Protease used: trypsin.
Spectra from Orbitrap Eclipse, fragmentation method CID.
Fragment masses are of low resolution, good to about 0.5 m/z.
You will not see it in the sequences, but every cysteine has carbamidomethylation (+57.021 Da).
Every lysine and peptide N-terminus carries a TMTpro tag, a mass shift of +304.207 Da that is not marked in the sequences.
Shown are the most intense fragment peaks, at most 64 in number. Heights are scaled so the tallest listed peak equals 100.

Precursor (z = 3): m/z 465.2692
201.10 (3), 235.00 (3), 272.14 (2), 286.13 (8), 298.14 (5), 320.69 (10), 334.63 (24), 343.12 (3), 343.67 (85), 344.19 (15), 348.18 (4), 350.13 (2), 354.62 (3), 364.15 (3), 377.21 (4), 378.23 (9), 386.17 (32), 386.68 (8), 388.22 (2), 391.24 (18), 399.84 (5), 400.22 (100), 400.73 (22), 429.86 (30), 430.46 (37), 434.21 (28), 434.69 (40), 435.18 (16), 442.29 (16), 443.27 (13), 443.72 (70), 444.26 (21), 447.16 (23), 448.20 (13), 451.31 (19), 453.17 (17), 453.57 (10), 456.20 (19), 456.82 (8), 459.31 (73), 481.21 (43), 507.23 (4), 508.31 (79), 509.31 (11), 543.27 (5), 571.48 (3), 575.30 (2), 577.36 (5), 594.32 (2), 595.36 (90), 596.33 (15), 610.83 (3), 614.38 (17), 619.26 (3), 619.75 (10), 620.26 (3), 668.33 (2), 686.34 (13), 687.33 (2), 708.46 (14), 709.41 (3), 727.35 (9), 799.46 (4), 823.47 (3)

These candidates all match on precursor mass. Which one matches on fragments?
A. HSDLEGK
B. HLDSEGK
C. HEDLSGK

C, that is, HEDLSGK. Matched b and y ion counts: 4 for A, 4 for B and 15 for C.

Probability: 0.99
Peak assignments: 451.31 y1+; 508.31 y2+; 595.36 y3+; 708.46 y4+; 823.47 y5+; 442.29 b1+; 571.48 b2+; 686.34 b3+; 343.67 b3++; 799.46 b4+; 400.22 b4++; 443.72 b5++; 434.21 y1-NH3+; 577.36 y3-H2O+; 668.33 b3-H2O+; 391.24 b4-H2O++; 434.69 b5-H2O++; 543.27 a2+; 459.31 p-H2O+++; 509.31 y2+ isotope; 596.33 y3+ isotope; 687.33 b3+ isotope; 709.41 y4+ isotope